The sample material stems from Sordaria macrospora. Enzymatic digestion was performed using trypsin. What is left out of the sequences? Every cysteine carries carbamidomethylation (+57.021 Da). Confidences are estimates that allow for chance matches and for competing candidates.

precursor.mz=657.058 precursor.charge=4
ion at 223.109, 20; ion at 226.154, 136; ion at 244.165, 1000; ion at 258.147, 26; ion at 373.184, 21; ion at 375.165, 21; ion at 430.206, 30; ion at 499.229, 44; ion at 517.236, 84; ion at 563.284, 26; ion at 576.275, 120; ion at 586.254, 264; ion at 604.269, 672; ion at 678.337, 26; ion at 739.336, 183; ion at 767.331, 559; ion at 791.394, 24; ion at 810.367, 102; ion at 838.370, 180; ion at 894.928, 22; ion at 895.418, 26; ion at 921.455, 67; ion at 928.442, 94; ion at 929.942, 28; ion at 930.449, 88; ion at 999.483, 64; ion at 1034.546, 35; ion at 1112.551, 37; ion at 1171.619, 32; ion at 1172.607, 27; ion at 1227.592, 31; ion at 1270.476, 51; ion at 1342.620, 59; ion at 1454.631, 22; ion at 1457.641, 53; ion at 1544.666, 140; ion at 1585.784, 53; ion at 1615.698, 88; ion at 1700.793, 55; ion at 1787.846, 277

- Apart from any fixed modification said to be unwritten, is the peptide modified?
  No modifications to list.

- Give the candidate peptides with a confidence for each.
  RSEGSSYASDDDIAHLDKTAFDPK (confidence 99%)

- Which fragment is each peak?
  y2-H2O+ (226.154), y2+ (244.165), b3+ (373.184), b7-H2O++ (375.165), b4+ (430.206), b5-H2O+ (499.229), b5+ (517.236), a6+ (576.275), b6-H2O+ (586.254), b6+ (604.269), y6+ (678.337), a7+ (739.336), b7+ (767.331), b8+ (838.370), y8+ (921.455), y17++ (929.942), y9+ (1034.546), y10+ (1171.619), b12+ (1270.476), b14+ (1454.631), y14+ (1585.784), y15+ (1700.793), y16+ (1787.846)

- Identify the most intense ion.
  The peak at m/z 244.165 is assigned to y2+, which represents the last 2 residues (PK), charge 1+.